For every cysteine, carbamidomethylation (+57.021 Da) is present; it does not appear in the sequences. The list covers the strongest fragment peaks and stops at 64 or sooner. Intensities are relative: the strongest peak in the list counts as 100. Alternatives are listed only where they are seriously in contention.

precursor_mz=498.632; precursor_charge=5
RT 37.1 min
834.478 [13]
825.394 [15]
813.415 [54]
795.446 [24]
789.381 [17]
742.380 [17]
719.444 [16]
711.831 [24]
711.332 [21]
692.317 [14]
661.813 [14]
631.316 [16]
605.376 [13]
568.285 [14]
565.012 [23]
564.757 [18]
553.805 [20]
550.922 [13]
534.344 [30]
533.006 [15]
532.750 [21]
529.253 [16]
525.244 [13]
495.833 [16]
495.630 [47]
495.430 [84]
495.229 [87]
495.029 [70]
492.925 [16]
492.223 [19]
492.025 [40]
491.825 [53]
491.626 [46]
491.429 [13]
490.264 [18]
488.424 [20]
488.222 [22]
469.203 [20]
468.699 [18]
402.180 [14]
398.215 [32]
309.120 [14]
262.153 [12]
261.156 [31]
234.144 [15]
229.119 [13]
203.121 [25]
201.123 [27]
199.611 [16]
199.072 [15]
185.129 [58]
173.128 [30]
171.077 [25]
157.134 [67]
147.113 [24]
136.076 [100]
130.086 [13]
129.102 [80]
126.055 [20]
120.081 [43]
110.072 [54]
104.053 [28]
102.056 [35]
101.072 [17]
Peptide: ESQEHTKDLDKELDEYMHGGK, 0.90
Modified residues: none | Calculated mass: 2488.1176 Da | Protein match: Phosphorylated adapter RNA export protein (PHAX, Q9H814) | Protein positions: 163-183 | Species: Homo sapiens | Observed mass: 2488.124 Da
Peaks accounted for: 136.076 Imm-Y | 495.229 p-17^5 | 495.430 p-17^5 iso1 | 129.102 y1-18 | 495.029 p-18^5 | 110.072 Imm-H | 495.630 p-17^5 iso2 | 102.056 a1 | 398.215 y4 | 261.156 y3 | 104.053 Imm-M | 147.113 y1 | 711.831 b12-18^2 | 711.332 y12^2 | 469.203 b8-18^2 | 468.699 y8^2 | 101.072 Imm-Q | 495.833 p-17^5 iso3 | 529.253 y5 | 199.611 y4^2 | 199.072 b2-18 | 402.180 y7-18^2 | 692.317 y6 | 525.244 y9^2 | 130.086 y1-17

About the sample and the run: Source species: Homo sapiens. The sample: strain: HEK293T; medium: DMEM with 10% fetal calf serum and 2 mM glutamine; method: Q Exactive, HCD, label-free. The peptides come from proteins digested with trypsin. The spectra were recorded with HCD fragmentation.